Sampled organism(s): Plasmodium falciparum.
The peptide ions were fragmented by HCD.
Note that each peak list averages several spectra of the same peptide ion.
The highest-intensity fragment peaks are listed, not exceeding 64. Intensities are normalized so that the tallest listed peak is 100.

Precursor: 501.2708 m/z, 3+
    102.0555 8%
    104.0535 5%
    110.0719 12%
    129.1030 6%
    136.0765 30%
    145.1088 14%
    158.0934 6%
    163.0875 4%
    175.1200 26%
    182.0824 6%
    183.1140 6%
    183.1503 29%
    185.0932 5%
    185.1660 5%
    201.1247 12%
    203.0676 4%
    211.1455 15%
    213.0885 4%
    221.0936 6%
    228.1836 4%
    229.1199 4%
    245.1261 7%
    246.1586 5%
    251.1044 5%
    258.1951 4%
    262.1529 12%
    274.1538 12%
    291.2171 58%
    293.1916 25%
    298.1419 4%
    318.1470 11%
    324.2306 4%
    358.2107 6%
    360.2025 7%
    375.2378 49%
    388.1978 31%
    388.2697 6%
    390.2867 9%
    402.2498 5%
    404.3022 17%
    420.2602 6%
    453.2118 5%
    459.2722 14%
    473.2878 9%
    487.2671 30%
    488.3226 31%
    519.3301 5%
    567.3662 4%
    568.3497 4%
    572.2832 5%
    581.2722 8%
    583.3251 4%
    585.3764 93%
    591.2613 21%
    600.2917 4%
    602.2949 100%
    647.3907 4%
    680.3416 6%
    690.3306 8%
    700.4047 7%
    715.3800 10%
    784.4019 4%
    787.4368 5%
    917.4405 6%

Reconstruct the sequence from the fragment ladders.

Precursor m/z = 501.2708, charge = 3+, neutral mass = 1500.791 Da.

Beginning at water plus a proton (19.018), read the y ions from the C-terminus:
y1 175.1200: +156.1022 = R
y2 262.1529: +87.0329 = S
y3 375.2378: +113.0849 = L/I
y4 488.3226: +113.0848 = L/I
y5 585.3764: +97.0538 = P
y6 700.4047: +115.0283 = D
y7 787.4368: +87.0321 = S
MH+ minus the last y ion: 714.36 = an unassigned stretch

From a start of one proton (1.007), the b ions read from the N-terminal end:
b1 274.1538: +273.1465 = E with the terminal +144.10
b2 388.1978: +114.0440 = N
b3 487.2671: +99.0693 = V
b4 602.2949: +115.0278 = D
b5 715.3800: +113.0851 = L/I
b7 917.4405: +202.0605 = a gap, perhaps A + M, or C + V, or D + S

The peptide comes out as [iTRAQ4plex]-ENVDLSDPILSR, calculated mass 1500.791 Da. The masses do not tell L from I, so that choice is not read from the ladders.

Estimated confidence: almost certain
Peak annotations: Imm-E (102.06), tag ion (145.11), y1-NH3 (158.09), y1 (175.12), int LS-H2O (183.11), int PI-CO (183.15), int DP-CO (185.09), int LS (201.12), int SD (203.07), int PI (211.15), int DP (213.09), int DL (229.12), y2-NH3 (245.13), a1 (246.16), y2 (262.15), b1 (274.15), y5++ (293.19), int PIL (324.23), y3-NH3 (358.21), a2 (360.20), y3 (375.24), b2 (388.20), a3 (459.27), b3 (487.27), y4 (488.32), y5-H2O (567.37), y5-NH3 (568.35), y5 (585.38), b4 (602.29), y6 (700.40), b5 (715.38), b6-H2O (784.40), y7 (787.44), b7 (917.44)